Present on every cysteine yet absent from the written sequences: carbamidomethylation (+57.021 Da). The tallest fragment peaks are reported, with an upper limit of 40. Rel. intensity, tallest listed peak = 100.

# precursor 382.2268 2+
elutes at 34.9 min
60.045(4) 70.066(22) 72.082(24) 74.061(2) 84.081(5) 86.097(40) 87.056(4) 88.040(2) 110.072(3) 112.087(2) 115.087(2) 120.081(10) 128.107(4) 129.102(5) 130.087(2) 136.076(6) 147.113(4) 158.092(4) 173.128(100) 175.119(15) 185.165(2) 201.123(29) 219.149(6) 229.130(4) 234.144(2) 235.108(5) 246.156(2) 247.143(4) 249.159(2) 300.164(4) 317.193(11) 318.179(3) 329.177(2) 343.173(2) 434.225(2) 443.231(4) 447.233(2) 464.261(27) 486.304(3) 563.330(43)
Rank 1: SIVFAAR
Assignment confidence: 0.99
Matched intensity: 80%; Bond coverage: 5 of 6; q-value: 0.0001; From protein: Peptidase, S9C (Acylaminoacyl-peptidase) subfamily (MXAN_6601, Q1CY03); Location: 285-291; Order taken from the database: S1-I2
Peak assignments: 175.119 = y1 | 246.156 = y2 | 317.193 = y3 | 464.261 = y4 | 563.330 = y5 | 201.123 = b2 | 158.092 = y1-NH3 | 229.130 = y2-NH3 | 300.164 = y3-NH3 | 447.233 = y4-NH3 | 60.045 = a1 | 173.128 = a2 | 219.149 = int. VF-CO | 247.143 = int. VF | 318.179 = int. VFA | 72.082 = immonium V | 86.097 = immonium L/I | 112.087 = immonium R-NH3 | 120.081 = immonium F

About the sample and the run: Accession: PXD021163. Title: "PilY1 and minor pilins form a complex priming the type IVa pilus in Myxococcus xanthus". Organism: Myxococcus xanthus DK 1622. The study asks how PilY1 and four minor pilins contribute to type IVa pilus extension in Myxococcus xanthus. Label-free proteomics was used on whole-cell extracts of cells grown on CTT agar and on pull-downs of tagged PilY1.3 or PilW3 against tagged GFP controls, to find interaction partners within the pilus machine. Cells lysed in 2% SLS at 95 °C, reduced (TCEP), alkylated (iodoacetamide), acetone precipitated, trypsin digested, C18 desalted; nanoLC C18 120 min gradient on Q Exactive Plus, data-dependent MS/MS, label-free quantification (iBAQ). Experimental condition: strain: DK1622 derivative. The protein sample was treated with trypsin for digestion.